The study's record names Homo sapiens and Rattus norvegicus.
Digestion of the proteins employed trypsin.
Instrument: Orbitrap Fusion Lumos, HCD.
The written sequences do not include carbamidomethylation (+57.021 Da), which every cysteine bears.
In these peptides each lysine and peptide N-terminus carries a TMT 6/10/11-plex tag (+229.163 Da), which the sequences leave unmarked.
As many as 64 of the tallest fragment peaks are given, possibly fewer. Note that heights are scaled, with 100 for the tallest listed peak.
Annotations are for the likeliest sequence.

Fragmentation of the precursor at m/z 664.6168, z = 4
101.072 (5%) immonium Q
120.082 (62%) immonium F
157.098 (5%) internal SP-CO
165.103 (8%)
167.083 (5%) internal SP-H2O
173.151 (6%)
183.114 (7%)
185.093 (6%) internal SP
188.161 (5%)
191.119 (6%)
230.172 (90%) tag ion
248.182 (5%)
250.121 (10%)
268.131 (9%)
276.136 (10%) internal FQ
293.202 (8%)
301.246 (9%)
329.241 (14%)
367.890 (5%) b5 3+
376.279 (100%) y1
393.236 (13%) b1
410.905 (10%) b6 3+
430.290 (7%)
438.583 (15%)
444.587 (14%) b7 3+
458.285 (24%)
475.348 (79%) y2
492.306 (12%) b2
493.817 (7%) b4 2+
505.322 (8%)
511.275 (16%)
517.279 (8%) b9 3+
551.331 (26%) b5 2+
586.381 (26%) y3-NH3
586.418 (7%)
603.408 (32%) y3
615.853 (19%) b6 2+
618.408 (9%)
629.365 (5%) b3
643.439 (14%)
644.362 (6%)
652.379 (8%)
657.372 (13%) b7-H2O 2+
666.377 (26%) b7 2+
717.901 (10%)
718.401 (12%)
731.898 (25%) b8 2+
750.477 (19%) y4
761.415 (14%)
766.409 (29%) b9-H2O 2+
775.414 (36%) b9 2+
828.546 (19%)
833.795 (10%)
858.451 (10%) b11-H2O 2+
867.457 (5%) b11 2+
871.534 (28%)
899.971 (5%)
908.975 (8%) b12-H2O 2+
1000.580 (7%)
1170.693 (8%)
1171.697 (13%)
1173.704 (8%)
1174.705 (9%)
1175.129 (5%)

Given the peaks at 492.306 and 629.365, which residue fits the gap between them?
Between the peaks lies a gap of 137.059, matching histidine (H), for which the residue mass is 137.059.

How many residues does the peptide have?
17 residues in total.

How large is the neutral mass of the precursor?
By the relation M = (m/z − 1.00728) × 4, M is 2654.438 Da.

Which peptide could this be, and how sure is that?
YVHKDETMSPSTAFQVK
Conf.: 99%
Likely interfering peptide: VEPMGPLK, 2+, precursor 664.91. Ions: b2 458.285, y3 586.418, y4 643.439, y6 871.534, y7 1000.580